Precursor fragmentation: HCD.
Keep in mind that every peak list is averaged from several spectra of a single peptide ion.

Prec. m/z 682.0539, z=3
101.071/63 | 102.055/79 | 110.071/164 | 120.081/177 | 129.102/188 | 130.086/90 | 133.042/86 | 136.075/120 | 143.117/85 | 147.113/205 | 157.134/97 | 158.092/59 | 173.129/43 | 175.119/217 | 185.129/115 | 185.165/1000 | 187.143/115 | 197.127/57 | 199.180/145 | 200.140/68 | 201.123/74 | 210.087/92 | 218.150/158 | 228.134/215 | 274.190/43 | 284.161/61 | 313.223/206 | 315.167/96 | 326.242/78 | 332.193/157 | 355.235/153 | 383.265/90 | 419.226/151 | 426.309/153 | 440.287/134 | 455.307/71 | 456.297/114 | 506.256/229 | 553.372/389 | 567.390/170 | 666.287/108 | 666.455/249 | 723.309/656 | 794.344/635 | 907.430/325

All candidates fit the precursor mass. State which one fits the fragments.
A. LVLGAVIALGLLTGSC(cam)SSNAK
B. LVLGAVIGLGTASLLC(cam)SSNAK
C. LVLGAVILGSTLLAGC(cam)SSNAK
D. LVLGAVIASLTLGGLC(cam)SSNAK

C

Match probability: 99%
Labelled peaks:
  147.113 y1
  218.150 y2
  332.193 y3
  419.226 y4
  506.256 y5
  666.287 y6
  723.309 y7
  794.344 y8
  907.430 y9
  326.242 b3
  383.265 b4
  553.372 b6
  666.455 b7
  129.102 y1-18
  130.086 y1-17
  200.140 y2-18
  201.123 y2-17
  315.167 y3-17
  185.165 a2
  157.134 internal LA-28
  185.129 internal LA
  228.134 internal GAV
  355.235 internal LLAG
  133.042 Imm-C(cam)